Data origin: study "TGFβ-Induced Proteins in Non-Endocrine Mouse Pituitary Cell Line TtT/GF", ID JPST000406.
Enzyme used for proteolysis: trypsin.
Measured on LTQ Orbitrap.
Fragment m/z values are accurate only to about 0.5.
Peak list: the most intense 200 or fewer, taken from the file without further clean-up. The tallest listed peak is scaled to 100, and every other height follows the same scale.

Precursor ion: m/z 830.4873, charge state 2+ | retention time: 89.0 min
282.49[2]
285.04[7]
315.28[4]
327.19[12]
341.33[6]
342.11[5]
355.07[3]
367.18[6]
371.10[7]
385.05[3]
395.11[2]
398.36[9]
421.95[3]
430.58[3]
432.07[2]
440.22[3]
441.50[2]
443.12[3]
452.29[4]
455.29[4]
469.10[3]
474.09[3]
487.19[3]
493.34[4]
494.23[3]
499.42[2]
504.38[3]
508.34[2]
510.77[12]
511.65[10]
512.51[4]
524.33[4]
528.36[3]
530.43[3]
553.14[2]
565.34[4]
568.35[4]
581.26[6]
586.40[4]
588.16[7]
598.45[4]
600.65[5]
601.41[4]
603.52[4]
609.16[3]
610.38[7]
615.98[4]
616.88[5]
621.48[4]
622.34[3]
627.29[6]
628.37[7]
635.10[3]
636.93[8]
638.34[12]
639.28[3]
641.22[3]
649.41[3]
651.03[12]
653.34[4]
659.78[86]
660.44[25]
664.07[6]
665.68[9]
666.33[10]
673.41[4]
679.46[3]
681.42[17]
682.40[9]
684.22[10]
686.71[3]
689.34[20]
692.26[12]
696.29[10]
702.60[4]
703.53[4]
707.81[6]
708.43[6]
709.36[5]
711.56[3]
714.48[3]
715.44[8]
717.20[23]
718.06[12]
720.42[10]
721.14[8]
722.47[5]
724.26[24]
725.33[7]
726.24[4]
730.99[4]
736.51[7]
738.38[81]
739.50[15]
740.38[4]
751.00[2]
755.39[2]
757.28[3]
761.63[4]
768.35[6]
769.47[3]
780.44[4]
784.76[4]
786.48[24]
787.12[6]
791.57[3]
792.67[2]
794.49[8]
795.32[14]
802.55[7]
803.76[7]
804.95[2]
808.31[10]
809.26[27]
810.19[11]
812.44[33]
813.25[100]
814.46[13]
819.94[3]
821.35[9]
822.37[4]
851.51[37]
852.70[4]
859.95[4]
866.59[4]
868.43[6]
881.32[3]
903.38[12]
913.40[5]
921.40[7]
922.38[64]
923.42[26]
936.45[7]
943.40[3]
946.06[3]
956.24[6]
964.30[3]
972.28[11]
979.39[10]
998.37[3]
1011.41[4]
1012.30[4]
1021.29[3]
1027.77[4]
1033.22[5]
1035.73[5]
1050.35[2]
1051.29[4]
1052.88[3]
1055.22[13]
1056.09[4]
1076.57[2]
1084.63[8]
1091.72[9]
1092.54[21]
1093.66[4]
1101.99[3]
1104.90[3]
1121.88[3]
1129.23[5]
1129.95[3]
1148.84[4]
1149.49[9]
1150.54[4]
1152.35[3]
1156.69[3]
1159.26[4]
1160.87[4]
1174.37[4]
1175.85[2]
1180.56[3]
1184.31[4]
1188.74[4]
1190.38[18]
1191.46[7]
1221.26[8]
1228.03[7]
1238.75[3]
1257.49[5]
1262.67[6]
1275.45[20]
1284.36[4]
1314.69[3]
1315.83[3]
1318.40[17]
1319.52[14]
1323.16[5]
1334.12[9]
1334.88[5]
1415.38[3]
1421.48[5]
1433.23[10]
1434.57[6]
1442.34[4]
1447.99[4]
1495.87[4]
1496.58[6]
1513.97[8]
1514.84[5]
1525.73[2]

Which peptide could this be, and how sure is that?
ILDPEGLALGAVIASSK(+6.02)
Confidence: very strong, 99%

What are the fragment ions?
327.19 (y3), 398.36 (y4), 568.35 (b5), 610.38 (y6), 659.78 (y14^2), 681.42 (y7), 682.40 (y7 isotope), 720.42 (b7-H2O or y8-H2O), 738.38 (y8 or b7), 809.26 (b8), 810.19 (b8 isotope), 821.35 (precursor-H2O^2), 851.51 (y9), 852.70 (y9 isotope), 922.38 (y10), 923.42 (y10 isotope), 979.39 (b10), 1092.54 (y12), 1093.66 (y12 isotope), 1149.49 (b12), 1150.54 (b12 isotope), 1262.67 (b13)

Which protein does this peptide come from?
pre-rRNA 2'-O-ribose RNA methyltransferase FTSJ3 (Ftsj3, Q9DBE9), residues 653 to 669.

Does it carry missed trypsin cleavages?
The peptide contains none.

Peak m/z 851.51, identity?
m/z 851.51 is labelled y9, which refers to the last 9 residues (LGAVIASSK), charge 1+.

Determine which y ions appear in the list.
y3, y4, y6, y7, y9, y10, y12 and y14.